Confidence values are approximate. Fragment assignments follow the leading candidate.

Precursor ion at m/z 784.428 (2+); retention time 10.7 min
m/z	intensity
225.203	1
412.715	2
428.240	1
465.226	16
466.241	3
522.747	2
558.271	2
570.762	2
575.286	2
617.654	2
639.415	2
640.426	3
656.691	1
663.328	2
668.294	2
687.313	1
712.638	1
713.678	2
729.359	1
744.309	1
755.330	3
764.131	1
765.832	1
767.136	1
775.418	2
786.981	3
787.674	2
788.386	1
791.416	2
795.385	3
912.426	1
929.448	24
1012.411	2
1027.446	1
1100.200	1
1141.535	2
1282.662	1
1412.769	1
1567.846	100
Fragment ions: 428.240: y3-H2O | 465.226: y7++ | 522.747: y8++ | 558.271: y4-NH3 | 570.762: y9-NH3++ | 575.286: y4 | 639.415: b6 | 687.313: y5-NH3 | 755.330: int(PQEERD) | 775.418: precursor-H2O++ | 912.426: y7-NH3 | 929.448: y7 | 1027.446: y8-NH3 | 1567.846: precursor
Candidate: LLLAIDPQEERDR
ID confidence: probable
Competing matches: none close
Elemental formula: C67H114N20O23
Calculated mass: 1566.8366 Da
Explained intensity: 80%
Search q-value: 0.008
Order not shown by the fragments: L1-I5, P7-E9, E10-R13

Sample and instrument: Peptides were produced with trypsin as the protease.